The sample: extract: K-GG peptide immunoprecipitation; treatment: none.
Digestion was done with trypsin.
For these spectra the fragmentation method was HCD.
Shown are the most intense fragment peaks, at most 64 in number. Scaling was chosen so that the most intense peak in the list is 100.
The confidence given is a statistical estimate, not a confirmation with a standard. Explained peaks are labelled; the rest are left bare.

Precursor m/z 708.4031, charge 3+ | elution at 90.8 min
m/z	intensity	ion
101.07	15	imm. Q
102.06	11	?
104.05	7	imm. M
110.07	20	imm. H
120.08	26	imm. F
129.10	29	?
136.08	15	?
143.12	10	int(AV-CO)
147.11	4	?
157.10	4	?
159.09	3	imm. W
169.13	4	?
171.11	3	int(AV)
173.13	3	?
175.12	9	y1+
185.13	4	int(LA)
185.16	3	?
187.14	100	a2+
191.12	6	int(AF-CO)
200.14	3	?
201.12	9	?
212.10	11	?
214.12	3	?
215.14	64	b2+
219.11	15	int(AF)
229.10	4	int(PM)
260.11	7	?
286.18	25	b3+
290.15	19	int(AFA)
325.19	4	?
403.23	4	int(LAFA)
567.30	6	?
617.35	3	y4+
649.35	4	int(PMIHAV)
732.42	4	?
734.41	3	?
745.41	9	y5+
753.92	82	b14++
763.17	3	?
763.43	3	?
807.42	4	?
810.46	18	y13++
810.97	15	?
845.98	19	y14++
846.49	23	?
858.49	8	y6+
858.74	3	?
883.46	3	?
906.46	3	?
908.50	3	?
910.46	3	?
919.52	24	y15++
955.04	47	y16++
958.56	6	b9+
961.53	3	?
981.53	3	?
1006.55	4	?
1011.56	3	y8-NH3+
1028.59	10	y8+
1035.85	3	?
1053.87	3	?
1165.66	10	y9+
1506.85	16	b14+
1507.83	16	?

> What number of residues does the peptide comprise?
It has 18 residues.

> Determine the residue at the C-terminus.
Arginine, i.e. R.

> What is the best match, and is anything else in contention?
#1 TLAFAIPMIHAVLQWQKR (0.99)

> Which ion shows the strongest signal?
m/z 187.14 is due to a2+, that is, the first 2 residues (TL), charge 1+, minus CO.